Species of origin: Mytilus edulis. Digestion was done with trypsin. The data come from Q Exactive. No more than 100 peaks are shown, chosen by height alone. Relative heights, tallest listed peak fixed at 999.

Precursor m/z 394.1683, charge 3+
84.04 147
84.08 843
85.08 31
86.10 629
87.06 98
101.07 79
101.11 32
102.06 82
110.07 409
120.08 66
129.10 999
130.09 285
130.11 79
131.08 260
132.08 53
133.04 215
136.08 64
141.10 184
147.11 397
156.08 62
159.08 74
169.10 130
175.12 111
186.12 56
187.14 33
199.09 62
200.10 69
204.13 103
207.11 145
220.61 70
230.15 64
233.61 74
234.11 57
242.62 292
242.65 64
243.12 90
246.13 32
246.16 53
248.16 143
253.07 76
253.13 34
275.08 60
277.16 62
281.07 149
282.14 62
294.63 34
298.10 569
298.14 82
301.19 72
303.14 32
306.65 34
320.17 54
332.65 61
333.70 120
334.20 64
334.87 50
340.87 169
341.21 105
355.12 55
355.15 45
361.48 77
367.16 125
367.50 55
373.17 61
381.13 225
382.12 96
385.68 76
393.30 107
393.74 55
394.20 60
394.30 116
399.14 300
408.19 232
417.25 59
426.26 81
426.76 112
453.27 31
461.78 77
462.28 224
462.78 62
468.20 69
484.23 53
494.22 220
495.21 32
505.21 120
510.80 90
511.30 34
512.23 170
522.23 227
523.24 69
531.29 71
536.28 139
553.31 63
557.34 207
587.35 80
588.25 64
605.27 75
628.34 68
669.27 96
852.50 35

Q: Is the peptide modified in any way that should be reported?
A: Yes: carbamidomethylation on C1, oxidation on M5 and carbamidomethylation on C7.

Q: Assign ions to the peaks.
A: 147.11 -> y1 +K | 248.16 -> y2 +T | 408.19 -> y3 +C[Carbamidomethyl] | 522.23 -> y4 +N | 669.27 -> y5 +M[Oxidation] | 298.10 -> b2 +C[Carbamidomethyl]H | 399.14 -> b3 +T | 512.23 -> b4 +I | 129.10 -> y1-18 | 130.09 -> y1-17 | 230.15 -> y2-18 | 505.21 -> y4-17 | 605.27 -> y5-64 | 381.13 -> b3-18 | 494.22 -> b4-18 | 133.04 -> a1 | 484.23 -> a4 | 84.08 -> imm K-17 | 86.10 -> imm L/I | 87.06 -> imm N | 101.11 -> imm K | 110.07 -> imm H | 85.08 -> imm K-17 13C | 130.11 -> y1-18 13C | 523.24 -> y4 13C

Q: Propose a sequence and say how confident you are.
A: C[Carbamidomethyl]HTIM[Oxidation]NC[Carbamidomethyl]TK (99%)

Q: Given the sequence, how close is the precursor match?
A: We calculate m/z 394.1684, so the error is -0.4 ppm.

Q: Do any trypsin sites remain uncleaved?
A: Missed sites: 0.